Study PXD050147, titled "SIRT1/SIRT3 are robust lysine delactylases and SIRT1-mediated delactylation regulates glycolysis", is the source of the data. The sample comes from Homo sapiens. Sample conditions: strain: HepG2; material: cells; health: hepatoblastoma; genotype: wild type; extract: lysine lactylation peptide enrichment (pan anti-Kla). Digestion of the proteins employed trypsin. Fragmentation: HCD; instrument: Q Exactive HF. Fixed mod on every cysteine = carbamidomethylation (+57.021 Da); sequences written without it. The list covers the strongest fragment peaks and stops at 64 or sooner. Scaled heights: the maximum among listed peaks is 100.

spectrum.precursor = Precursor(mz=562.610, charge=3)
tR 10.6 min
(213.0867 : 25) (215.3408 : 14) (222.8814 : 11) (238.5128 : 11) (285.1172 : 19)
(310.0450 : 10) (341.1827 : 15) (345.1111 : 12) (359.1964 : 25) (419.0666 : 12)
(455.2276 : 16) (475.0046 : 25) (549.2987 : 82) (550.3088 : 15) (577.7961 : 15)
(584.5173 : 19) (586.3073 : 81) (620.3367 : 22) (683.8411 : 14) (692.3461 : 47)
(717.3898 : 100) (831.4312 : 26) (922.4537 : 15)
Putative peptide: SSQPDPDKNPASSK[Lactyl]R
Reliability: low
Peak labels:
* 213.0867 = int PD
* 285.1172 = b3-H2O
* 341.1827 = int PDK
* 359.1964 = y6++
* 455.2276 = int PDKN
* 549.2987 = y4
* 577.7961 = y10-NH3++
* 586.3073 = y10++
* 620.3367 = y5
* 692.3461 = y12++
* 717.3898 = y6
* 831.4312 = y7